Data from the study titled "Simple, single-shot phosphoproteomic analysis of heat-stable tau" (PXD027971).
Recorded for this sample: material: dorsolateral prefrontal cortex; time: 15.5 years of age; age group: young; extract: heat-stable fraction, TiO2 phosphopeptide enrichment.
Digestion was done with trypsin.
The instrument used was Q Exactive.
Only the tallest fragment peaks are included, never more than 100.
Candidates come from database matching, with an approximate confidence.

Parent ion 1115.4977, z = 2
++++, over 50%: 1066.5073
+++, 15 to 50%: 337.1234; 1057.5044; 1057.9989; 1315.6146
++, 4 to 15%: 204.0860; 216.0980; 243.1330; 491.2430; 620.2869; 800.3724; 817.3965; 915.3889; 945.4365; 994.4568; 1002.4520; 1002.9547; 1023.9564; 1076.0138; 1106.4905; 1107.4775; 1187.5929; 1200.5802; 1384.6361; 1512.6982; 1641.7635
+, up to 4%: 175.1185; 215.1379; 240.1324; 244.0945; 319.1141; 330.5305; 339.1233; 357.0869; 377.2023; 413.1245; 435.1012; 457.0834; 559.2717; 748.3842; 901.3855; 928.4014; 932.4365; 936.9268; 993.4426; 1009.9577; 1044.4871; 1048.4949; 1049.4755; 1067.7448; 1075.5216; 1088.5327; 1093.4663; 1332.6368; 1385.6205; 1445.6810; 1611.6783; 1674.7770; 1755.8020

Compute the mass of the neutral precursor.
Take the m/z, subtract 1.00728, multiply what remains by 2, and you get 2228.981 Da.

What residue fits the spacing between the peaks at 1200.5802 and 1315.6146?
The match is aspartate (D): gap 115.0344, residue mass 115.0269.

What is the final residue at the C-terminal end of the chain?
K = lysine.

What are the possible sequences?
IESQTQEEVRDS[+79.9663]KENTEK
Estimated confidence: 0.99

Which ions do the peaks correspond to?
215.1379: a2
216.0980: SQ internal
243.1330: b2
244.0945: EN internal
377.2023: y3
491.2430: y4
559.2717: b5
620.2869: y5
748.3842: y6
817.3965: y7-H3PO4
915.3889: y7
928.4014: b8-NH3
932.4365: y8-H3PO4
945.4365: y16-H3PO4^2
993.4426: b17-H3PO4^2
1009.9577: y17-H3PO4^2
1044.4871: b9
1066.5073: prec-H3PO4^2
1088.5327: y9-H3PO4
1106.4905: prec-H2O^2
1187.5929: y10-H3PO4
1200.5802: b10
1315.6146: b11
1384.6361: b12-H3PO4
1445.6810: y12-H3PO4
1641.7635: b14-H3PO4
1674.7770: y14-H3PO4
1755.8020: b15-H3PO4

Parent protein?
Secretogranin-2 (SCG2, F6ZTY9, Macaca mulatta), residues 257 to 274 (not unique: other genes encoding it, 1).

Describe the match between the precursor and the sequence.
The m/z calculates to 1115.4972, so the error is +0.5 ppm.

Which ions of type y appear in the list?
y3, y4, y5, y6 and y7.